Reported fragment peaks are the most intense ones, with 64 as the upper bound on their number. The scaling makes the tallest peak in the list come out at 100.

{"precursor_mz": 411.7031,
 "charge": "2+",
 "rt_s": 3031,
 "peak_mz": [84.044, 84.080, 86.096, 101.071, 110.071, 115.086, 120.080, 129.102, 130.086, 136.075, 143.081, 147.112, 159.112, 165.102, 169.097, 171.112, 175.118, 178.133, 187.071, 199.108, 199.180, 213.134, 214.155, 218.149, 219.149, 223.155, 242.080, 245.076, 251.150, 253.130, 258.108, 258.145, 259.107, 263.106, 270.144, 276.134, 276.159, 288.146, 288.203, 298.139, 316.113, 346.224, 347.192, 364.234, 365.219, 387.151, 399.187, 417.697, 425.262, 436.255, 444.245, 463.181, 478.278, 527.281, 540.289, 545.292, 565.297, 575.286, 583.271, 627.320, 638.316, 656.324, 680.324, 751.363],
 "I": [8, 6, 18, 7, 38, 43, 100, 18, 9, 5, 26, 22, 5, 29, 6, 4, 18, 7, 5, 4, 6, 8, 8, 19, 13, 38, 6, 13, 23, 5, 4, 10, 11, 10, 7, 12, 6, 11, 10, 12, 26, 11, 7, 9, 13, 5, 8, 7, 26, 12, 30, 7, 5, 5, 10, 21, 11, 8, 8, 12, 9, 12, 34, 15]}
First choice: AADEAFAK
Confidence: 0.99
Alternatives: n/a
Formula: C36H55N9O13
Bonds covered: 7 of 7
Residues whose order the peaks leave open: none
Fragment matches: y1 147.112, y2 218.149, y3 365.219, y4 436.255, y5 565.297, y6 680.324, y7 751.363, b2 143.081, b3 258.108, b4 387.151, y1-H2O 129.102, y1-NH3 130.086, a2 115.086, internal ADE 316.113, internal DEAF 463.181, imm. E-H2O 84.044, imm. K-NH3 84.080, imm. F 120.080

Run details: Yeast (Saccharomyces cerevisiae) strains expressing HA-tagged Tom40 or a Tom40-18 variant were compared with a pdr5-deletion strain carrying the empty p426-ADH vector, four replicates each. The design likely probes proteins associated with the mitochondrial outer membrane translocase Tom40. Recorded for this sample: organism: Saccharomyces cerevisiae. Protease: trypsin. Fragmentation was carried out by HCD.